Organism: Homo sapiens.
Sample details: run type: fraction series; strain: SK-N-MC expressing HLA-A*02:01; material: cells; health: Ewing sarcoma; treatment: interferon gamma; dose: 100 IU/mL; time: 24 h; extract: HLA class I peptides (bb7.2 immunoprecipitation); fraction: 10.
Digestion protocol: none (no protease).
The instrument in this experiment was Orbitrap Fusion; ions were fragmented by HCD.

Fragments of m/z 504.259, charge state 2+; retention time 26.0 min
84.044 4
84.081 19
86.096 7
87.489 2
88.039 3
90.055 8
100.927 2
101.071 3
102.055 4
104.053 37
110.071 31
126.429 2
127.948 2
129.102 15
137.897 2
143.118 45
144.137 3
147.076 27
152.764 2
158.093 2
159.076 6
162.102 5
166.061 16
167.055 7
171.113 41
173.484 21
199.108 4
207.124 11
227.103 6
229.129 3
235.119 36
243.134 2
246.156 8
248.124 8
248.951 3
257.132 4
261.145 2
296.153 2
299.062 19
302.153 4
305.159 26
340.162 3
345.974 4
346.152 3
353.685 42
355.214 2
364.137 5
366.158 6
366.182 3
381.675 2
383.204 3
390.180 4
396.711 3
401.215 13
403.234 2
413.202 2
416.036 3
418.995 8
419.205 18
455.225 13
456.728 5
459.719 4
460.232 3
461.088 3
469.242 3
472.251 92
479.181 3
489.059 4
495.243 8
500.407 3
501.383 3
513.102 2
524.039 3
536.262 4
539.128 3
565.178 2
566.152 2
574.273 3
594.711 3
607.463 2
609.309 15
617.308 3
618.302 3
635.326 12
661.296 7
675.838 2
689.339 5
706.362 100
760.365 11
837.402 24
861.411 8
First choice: AVMPHPERA
Posterior probability: 99%
Not ruled out: none in contention
Modified residues: none | Chemical formula: C43H70N14O12S | Theoretical neutral mass: 1006.5018 Da | Cleavages seen: 6 of 8 | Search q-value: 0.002 | Observed mass: 1006.503 Da
Peak assignments: {"84.044": "E-H2O immonium", "90.055": "y1", "102.055": "E immonium", "104.053": "M immonium", "110.071": "H immonium", "143.118": "a2", "171.113": "b2", "199.108": "int(PE-CO)", "207.124": "int(PH-CO)", "227.103": "int(PE)", "229.129": "y2-NH3", "235.119": "int(PH)", "246.156": "y2", "296.153": "y5-H2O^2", "302.153": "b3", "305.159": "y5^2", "353.685": "y6^2", "366.158": "int(MPH)", "383.204": "int(PER)", "419.205": "y7^2", "455.225": "y4-NH3", "472.251": "y4", "536.262": "b5", "609.309": "y5", "689.339": "y6-NH3", "706.362": "y6", "837.402": "y7"}